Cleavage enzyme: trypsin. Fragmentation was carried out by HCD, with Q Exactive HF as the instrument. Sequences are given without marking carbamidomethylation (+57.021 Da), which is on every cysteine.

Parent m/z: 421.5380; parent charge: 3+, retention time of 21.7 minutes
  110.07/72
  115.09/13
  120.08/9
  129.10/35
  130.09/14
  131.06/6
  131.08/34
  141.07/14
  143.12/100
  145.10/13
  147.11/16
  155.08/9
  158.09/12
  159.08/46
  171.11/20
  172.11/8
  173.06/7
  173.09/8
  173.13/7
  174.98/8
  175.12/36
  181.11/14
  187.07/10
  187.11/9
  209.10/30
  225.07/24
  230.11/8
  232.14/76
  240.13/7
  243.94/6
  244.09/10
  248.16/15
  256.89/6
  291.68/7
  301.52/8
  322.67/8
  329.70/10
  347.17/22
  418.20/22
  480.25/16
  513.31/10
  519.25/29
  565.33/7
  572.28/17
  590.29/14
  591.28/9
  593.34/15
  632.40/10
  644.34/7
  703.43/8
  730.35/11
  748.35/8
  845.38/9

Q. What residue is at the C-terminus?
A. It is arginine (R).

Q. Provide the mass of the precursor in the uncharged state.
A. A neutral mass of 1261.592 Da follows from (m/z − 1.00728) × 3.

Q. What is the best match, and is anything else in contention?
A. GLSAADGTATADGR
Assignment confidence: secure

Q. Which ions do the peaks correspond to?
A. y1 at 175.12 | y2 at 232.14 | y3 at 347.17 | y4 at 418.20 | y5 at 519.25 | y6 at 590.29 | y8 at 748.35 | b2 at 171.11 | y1-NH3 at 158.09 | y6-H2O at 572.28 | y8-H2O at 730.35 | y9-H2O at 845.38 | b3-H2O at 240.13 | a2 at 143.12 | internal SA-CO at 131.08 | internal SA-H2O at 141.07 | internal TA-CO at 145.10 | internal TA-H2O at 155.08 | internal SA at 159.08 | internal DG at 173.06 | internal TA at 173.09 | internal AD at 187.07 | internal SAA at 230.11 | internal ADG at 244.09